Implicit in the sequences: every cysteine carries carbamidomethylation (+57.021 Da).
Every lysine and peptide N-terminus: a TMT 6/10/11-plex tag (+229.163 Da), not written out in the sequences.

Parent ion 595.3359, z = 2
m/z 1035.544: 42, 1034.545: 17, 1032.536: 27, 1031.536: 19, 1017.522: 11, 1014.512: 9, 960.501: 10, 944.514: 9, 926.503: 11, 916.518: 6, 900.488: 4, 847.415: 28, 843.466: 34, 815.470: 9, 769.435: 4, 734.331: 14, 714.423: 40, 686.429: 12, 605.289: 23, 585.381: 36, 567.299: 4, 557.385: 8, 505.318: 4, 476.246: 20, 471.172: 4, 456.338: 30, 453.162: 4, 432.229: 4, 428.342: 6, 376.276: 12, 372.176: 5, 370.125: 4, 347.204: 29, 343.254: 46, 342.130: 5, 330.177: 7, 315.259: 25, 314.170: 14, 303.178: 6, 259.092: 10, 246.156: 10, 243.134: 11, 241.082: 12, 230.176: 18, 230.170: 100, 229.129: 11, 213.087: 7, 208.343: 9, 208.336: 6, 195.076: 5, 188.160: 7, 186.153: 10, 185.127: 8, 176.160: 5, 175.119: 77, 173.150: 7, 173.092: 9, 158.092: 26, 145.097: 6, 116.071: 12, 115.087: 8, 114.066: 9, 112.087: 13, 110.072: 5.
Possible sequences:
* LIEEETAR - 99%
Formula: C48[13C]4H89N12[15N]O18
Calculated monoisotopic mass: 1188.6553 Da
Precursor mass error: +1.6 ppm
Backbone bonds with an ion: 7 of 7
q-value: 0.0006
Source protein: Arginine and glutamate-rich protein 1 (ARGLU1, Q9NWB6)
Location: 125-132
Precursor neutral mass: 1188.657 Da
Peak annotations:
175.119 y1
246.156 y2
347.204 y3
476.246 y4
605.289 y5
734.331 y6
847.415 y7
343.254 b1
456.338 b2
585.381 b3
714.423 b4
843.466 b5
944.514 b6
158.092 y1-NH3
229.129 y2-NH3
330.177 y3-NH3
926.503 b6-H2O
315.259 a1
428.342 a2
557.385 a3
686.429 a4
815.470 a5
916.518 a6
145.097 internal-TA-CO
173.092 internal-TA
241.082 internal-EE-H2O
243.134 internal-IE
259.092 internal-EE
372.176 internal-IEE
112.087 imm. R-NH3
230.170 tag ion

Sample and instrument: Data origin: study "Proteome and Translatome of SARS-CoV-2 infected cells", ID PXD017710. organism=Homo sapiens. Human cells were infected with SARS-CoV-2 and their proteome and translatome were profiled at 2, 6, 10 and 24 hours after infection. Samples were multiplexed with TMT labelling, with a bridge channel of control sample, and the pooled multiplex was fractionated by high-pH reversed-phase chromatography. Conditions of this sample: run type: fraction series; material: cells; fraction: 1. Enzyme: trypsin. The fragmentation method was HCD, and the measurements were made on Q Exactive HF.